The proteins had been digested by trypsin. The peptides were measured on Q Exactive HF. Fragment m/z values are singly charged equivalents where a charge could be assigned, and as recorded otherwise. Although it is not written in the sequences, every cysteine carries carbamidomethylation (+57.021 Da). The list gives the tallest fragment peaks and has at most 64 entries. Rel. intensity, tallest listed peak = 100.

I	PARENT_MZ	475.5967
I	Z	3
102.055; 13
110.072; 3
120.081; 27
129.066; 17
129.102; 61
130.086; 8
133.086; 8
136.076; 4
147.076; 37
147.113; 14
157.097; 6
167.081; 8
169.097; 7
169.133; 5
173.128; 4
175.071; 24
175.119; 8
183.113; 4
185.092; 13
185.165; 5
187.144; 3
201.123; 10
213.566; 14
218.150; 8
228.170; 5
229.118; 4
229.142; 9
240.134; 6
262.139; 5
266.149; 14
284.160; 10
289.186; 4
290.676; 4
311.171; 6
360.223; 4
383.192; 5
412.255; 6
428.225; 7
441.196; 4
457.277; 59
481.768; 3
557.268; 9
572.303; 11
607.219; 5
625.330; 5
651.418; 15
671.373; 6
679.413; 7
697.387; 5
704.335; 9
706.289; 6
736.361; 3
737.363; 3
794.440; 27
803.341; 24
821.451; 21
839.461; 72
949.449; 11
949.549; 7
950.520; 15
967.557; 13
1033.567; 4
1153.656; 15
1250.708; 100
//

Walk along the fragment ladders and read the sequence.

At charge 3+, a precursor m/z of 475.5967 gives a neutral mass of 1423.768 Da.

y series (read from the C-terminus; start 19.018, water plus a proton):
y1 147.113: +128.095 = K
y2 218.150: +71.037 = A
y3 289.186: +71.036 = A
y4 360.223: +71.037 = A
y5 457.277: +97.054 = P
y6 572.303: +115.026 = D
y7 671.373: +99.070 = V
y9 839.461: +168.088 = a gap that could be A + P
y10 967.557: +128.096 = K
y(n) 1153.656: +186.099 = a gap that could be W, or S + V
y(n) 1250.708: +97.052 = P
The gap from the last y ion to the whole peptide (MH+) is 174.07, which corresponds to tentatively S + S

These steps get as far as <174.07>P<186.099>K<168.088>VDPAAAK, leaving the gaps open.

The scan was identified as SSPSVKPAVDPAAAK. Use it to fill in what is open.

174.07: SS, 174.064 by calculation
186.099: SV, 186.100 by calculation
168.088: PA, 168.090 by calculation
The whole peptide comes to 1423.767 Da, against 1423.768 measured.

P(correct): 99%
Matched peaks:
y1	147.11
y2	218.15
y3	289.19
y4	360.22
y5	457.28
y5²⁺	229.14
y6	572.30
y7	671.37
y9	839.46
y10	967.56
y12	1153.66
y13	1250.71
b2	175.07
y1-H2O	129.10
y1-NH3	130.09
y2-NH3	201.12
y9-H2O	821.45
y10-H2O	949.55
a2	147.08
int(SP-CO)	157.10
int(SP-H2O)	167.08
int(PA)	169.10
int(SP)	185.09
int(VK)	228.17
int(PAA)	240.13
int(PSV-H2O)	266.15
int(PSV)	284.16
int(PAAA)	311.17
int(PAVD)	383.19
int(PSVK)	412.26